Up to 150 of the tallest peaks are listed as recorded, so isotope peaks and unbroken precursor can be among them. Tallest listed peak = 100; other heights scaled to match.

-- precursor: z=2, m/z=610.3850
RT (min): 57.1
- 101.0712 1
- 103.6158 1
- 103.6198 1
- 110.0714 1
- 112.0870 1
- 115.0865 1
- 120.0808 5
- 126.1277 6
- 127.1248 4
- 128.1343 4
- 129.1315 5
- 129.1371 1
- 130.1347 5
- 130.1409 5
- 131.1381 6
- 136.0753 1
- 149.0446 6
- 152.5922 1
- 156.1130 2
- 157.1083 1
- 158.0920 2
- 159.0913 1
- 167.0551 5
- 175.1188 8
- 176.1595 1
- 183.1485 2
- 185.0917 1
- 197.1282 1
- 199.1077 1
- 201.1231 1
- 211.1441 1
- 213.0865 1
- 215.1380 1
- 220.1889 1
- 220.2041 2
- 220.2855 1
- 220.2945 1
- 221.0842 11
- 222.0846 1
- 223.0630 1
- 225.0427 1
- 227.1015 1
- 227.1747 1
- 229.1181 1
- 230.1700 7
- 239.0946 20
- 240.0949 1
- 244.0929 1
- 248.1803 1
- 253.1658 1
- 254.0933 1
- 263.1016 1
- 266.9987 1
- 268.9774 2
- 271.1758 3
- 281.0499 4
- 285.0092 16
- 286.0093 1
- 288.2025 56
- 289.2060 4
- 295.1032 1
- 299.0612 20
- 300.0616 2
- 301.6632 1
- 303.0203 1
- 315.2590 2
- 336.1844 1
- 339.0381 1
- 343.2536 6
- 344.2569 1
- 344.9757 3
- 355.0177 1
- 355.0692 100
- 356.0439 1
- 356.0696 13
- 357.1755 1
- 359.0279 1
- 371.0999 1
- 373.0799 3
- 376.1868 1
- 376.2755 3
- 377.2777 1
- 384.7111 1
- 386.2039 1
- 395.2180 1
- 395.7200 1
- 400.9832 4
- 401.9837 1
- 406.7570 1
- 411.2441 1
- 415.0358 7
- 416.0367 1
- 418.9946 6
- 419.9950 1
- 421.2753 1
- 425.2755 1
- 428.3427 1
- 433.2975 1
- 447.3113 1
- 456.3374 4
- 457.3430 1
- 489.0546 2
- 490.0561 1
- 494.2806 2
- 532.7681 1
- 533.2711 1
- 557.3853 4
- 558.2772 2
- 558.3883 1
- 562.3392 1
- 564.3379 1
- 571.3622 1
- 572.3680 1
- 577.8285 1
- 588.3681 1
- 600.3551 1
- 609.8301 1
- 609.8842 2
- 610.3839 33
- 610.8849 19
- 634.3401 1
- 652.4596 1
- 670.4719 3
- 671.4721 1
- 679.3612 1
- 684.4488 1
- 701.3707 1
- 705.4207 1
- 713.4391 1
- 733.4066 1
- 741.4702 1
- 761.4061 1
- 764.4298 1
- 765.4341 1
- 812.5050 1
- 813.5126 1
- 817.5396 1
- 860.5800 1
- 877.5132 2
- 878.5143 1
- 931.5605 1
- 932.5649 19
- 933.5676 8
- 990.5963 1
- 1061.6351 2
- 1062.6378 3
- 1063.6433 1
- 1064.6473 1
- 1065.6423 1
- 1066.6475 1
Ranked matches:
* [TMT6plex]-LLTIFDLR (near certain, 99%)
PTMs: a TMT 6/10/11-plex tag on the N-terminus
Calculated monoisotopic mass: 1218.7539 Da
Precursor error: +1.3 ppm
Cleavages seen: 7 of 7
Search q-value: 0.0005
Taxon: Oceanidesulfovibrio marinus
Stretches of unproven order: none
Peak labels: 112.0870 is Imm-R-NH3, 120.0808 is Imm-F, 126.1277 is reporter, 127.1248 is reporter, 128.1343 is reporter, 129.1315 is reporter, 129.1371 is reporter, 130.1347 is reporter, 130.1409 is reporter, 131.1381 is reporter, 157.1083 is y1-H2O, 158.0920 is y1-NH3, 175.1188 is y1, 230.1700 is cleaved tag, 271.1758 is y2-NH3, 288.2025 is y2, 289.2060 is y2 iso1, 315.2590 is a1, 343.2536 is b1, 344.2569 is b1 iso1, 376.1868 is int IFD, 386.2039 is y3-NH3, 428.3427 is a2, 456.3374 is b2, 457.3430 is b2 iso1, 557.3853 is b3, 558.3883 is b3 iso1, 610.3839 is precursor²⁺, 610.8849 is precursor²⁺ iso1, 652.4596 is b4-H2O, 670.4719 is b4, 671.4721 is b4 iso1, 764.4298 is y6, 765.4341 is y6 iso1, 817.5396 is b5, 877.5132 is y7, 878.5143 is y7 iso1, 932.5649 is b6, 933.5676 is b6 iso1

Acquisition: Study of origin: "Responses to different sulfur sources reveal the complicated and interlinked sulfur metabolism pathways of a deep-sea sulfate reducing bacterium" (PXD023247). The biological source of the sample is Oceanidesulfovibrio marinus. The sample: run type: fraction series; strain: CS1; material: cells. The sample was digested using trypsin. These are HCD spectra acquired on Q Exactive Plus.